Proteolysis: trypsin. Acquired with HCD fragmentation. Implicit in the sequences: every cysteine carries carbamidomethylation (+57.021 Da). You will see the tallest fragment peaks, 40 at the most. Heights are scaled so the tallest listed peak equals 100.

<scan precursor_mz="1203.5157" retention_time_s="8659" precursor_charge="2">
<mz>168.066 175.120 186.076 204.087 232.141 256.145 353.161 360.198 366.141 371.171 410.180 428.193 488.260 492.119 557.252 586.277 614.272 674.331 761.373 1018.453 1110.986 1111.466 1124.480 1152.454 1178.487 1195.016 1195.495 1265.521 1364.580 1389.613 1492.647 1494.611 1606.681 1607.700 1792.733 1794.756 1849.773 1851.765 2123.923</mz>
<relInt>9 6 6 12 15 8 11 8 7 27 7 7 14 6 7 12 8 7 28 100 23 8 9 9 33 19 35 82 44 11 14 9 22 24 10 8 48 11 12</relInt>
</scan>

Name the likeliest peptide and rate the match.
#1 WPSWGWNQVSCPCSWQQGR | 99%

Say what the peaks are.
m/z 175.120: y1
m/z 232.141: y2
m/z 256.145: a2
m/z 353.161: b3-H2O
m/z 360.198: y3
m/z 371.171: b3
m/z 428.193: int(PSWG)
m/z 488.260: y4
m/z 557.252: b4
m/z 586.277: a5
m/z 614.272: b5
m/z 674.331: y5
m/z 761.373: y6
m/z 1018.453: y8
m/z 1124.480: b9-NH3
m/z 1178.487: y9
m/z 1195.016: prec-NH3++
m/z 1265.521: y10
m/z 1364.580: y11
m/z 1492.647: y12
m/z 1606.681: y13
m/z 1792.733: y14
m/z 1849.773: y15

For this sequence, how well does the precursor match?
Calc. m/z 1203.5182, error -2.1 ppm.

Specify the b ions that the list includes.
b3, b4 and b5.